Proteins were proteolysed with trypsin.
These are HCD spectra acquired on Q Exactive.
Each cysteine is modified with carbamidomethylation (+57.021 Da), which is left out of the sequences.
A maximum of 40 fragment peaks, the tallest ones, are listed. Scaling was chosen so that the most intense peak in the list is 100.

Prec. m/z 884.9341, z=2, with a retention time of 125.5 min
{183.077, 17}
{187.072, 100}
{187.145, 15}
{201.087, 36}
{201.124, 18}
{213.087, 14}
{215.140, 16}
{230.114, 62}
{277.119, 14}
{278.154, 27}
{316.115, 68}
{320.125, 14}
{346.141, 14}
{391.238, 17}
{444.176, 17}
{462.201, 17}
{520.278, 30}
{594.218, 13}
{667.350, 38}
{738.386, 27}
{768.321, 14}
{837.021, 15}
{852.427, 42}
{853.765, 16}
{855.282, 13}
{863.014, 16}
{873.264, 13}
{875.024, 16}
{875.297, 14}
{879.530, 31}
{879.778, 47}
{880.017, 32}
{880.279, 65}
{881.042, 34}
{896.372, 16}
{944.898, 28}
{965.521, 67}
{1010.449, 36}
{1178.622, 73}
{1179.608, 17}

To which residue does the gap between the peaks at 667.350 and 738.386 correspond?
With a residue mass of 71.037, alanine (A) matches the gap of 71.036.

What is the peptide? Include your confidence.
1. DAEAGFGGVLNAFELMK 99%

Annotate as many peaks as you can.
  187.07 b2
  1178.62 y11
  316.12 b3
  965.52 y8
  852.43 y7
  667.35 y5
  201.09 int AE
  520.28 y4
  738.39 y6
  278.15 y2
  183.08 int AE-H2O
  444.18 b5
  391.24 y3
  462.20 int NAFE
  277.12 int FE

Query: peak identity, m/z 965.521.
The peak at m/z 965.521 belongs to y8, i.e. the last 8 residues (LNAFELMK), charge 1+.

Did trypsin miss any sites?
Zero.